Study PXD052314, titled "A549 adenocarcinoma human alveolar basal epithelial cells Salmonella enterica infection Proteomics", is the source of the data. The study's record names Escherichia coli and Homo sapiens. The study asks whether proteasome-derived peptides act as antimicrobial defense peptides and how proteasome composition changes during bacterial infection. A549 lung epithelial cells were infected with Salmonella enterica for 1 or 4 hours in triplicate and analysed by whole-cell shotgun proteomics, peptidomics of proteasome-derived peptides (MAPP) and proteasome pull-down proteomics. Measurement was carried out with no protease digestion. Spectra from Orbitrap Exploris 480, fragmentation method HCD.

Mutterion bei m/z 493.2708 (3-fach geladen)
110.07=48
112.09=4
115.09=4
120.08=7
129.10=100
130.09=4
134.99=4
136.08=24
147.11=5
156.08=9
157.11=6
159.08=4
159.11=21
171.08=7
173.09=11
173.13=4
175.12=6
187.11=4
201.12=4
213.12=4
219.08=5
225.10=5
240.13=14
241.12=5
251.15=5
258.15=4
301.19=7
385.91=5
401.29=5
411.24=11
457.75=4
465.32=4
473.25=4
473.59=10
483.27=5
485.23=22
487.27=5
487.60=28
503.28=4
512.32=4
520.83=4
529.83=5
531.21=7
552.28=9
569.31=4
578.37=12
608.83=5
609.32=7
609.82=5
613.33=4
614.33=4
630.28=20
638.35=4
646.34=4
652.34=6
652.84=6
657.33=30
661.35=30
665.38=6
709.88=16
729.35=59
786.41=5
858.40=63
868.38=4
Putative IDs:
- RPSPNLRPSPNSR, probability 99%
Modified residues: none
Molecular formula: C61H104N24O19
Matched intensity: 22%
Taxon: Homo sapiens
Neutral mass: 1476.791 Da
Order not shown by the fragments: P2-S3, P4-N5, P8-S9, P10-N11
Annotated peaks:
* 661.35 = y12 2+
* 657.33 = y6
* 487.60 = precursor-NH3 3+
* 411.24 = b7 2+
* 552.28 = b5
* 157.11 = y1-H2O
* 652.84 = y12-NH3 2+
* 175.12 = y1
* 652.34 = b12 2+
* 665.38 = b6
* 487.27 = precursor-H2O 3+
* 608.83 = b11 2+
* 473.25 = y4
* 112.09 = immonium R-NH3
* 503.28 = b9 2+
* 569.31 = y10 2+